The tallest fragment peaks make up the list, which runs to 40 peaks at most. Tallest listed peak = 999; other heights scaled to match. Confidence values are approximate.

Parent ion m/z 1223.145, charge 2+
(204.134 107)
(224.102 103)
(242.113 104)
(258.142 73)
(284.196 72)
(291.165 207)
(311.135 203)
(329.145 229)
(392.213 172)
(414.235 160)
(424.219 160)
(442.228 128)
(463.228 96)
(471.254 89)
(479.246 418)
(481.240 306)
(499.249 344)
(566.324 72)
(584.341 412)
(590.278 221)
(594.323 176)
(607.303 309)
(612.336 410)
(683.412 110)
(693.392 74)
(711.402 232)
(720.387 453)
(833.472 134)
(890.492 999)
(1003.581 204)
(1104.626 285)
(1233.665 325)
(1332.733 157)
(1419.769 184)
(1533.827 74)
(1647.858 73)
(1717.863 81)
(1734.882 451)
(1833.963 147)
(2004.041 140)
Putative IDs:
#1 PSGSLGIVSNNSVETIGLLQSTSGK (moderate)
#2 SPGSLGIVSNNSVETIGLLQSTSGK (very weak)
Annotation for the first candidate:
- 204.134: y2
- 224.102: b3-H2O
- 242.113: b3
- 258.142: int. GSL
- 284.196: int. LGI
- 291.165: y3
- 311.135: b4-H2O
- 329.145: b4
- 392.213: y4
- 414.235: a5
- 424.219: b5-H2O
- 442.228: b5
- 471.254: a6
- 479.246: y5
- 481.240: b6-H2O
- 499.249: b6
- 584.341: a7
- 590.278: y6-NH3
- 594.323: b7-H2O
- 607.303: y6
- 612.336: b7
- 693.392: b8-H2O
- 711.402: b8
- 720.387: y7
- 833.472: y8
- 890.492: y9
- 1003.581: y10
- 1104.626: y11
- 1233.665: y12
- 1332.733: y13
- 1419.769: y14
- 1647.858: y16
- 1717.863: y17-NH3
- 1734.882: y17
- 1833.963: y18
- 2004.041: y20

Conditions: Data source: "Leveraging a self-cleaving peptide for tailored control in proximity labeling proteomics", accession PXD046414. The sample is from Homo sapiens. Sample details: material: cells; extract: streptavidin pull-down of biotinylated proteins. enzyme=trypsin. Which instrument? Q Exactive HF. Peaks come from MaxQuant's processed lists, in which most multiply charged fragments are given as 1+.